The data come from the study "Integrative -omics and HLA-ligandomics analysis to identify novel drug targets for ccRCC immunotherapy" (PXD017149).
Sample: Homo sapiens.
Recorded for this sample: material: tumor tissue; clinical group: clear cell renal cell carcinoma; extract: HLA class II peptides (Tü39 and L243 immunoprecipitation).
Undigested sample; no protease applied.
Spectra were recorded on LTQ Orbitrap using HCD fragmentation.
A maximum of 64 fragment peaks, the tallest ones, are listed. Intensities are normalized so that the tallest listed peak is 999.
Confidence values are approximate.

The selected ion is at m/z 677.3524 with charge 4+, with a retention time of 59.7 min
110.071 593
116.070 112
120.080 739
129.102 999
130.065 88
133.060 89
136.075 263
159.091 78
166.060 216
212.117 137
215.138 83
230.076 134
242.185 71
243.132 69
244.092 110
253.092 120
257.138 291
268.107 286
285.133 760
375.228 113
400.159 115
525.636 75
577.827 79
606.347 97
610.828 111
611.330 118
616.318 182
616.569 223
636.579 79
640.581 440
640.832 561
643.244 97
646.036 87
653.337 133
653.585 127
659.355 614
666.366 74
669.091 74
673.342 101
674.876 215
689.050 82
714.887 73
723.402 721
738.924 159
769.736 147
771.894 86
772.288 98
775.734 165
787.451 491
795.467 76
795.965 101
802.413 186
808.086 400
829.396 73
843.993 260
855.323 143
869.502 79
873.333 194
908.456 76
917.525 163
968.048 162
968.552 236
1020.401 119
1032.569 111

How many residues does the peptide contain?
It contains 21 residues.

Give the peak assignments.
116.07: y1+ | 375.23: y6++ | 577.83: y9++ | 659.36: y10++ | 723.40: y11++ | 787.45: y12++ | 843.99: y13++ | 917.53: y14++ | 968.05: y15++ | 1032.57: y16++ | 808.09: y19+++ | 640.58: y20++++ | 285.13: b2+ | 400.16: b3+ | 643.24: b5+ | 772.29: b6+ | 873.33: b7+ | 1020.40: b8+ | 714.89: y11-NH3++ | 855.32: b7-H2O+ | 257.14: a2+ | 215.14: internal EI-CO | 230.08: internal DN | 242.19: internal LK | 243.13: internal EI | 244.09: internal NE | 253.09: internal HD | 110.07: imm H | 120.08: imm F | 136.08: imm Y | 640.83: y20++++ iso1 | 968.55: y15++ iso1

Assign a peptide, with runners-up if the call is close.
FHDNEETFLKKYLYEIARRHP
Certainty: secure, 99%